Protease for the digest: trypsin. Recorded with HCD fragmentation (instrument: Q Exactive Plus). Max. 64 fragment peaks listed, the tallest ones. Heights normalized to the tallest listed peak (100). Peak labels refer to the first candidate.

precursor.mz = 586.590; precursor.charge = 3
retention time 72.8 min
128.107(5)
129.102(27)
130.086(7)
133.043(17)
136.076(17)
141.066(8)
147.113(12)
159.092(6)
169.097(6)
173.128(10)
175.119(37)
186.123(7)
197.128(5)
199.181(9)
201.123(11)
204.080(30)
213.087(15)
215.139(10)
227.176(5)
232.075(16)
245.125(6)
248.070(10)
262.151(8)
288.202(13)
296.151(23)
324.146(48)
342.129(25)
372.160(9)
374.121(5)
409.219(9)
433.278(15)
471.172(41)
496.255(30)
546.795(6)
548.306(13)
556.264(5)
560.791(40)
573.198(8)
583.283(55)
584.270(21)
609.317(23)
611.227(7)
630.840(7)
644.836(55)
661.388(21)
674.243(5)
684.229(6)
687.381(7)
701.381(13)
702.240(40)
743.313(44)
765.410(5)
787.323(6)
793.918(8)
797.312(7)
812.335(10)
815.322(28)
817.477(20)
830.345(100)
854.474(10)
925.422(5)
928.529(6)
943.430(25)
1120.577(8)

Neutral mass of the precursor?
1756.748 Da, i.e. (m/z − 1.00728) × 3.

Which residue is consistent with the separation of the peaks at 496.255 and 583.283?
The gap equals 87.028 and corresponds to serine (S), which has a residue mass of 87.032.

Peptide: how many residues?
The peptide has 15 residues.

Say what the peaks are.
y1 +R = 175.119, y2 +S = 262.151, y3 +F = 409.219, y4 +S = 496.255, y5 +S = 583.283, y6 +C(cam) = 743.313, y6^2+ = 372.160, y7 +S = 830.345, y8 +L = 943.430, b2 +C(cam)A = 232.075, b5 +PDE = 573.198, b6 +E = 702.240, b7 +L = 815.322, y2-NH3 = 245.125, y7-H2O = 812.335, y8-H2O = 925.422, b6-H2O = 684.229, b7-H2O = 797.312, a1 = 133.043, a2 = 204.080, a6 = 674.243, a7 = 787.323, internal AP = 169.097, internal LS-CO = 173.128, internal LL-CO = 199.181, internal LS = 201.123, internal PD = 213.087, internal LL = 227.176, internal SC(cam) = 248.070, internal PDE = 342.129, internal DEE = 374.121, internal PDEE = 471.172

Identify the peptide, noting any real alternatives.
1) C(cam)APDEELLSC(cam)SSFSR (prob. 99%)
Looks chimeric with: RLEAELAAHEPAIQGVLDTGKK, 4+, precursor 587.33. Ions: y1 = 147.113, y4 = 433.278, y5 = 548.306, y6 = 661.388, y8 = 817.477, b8 = 854.474, b10 = 1120.577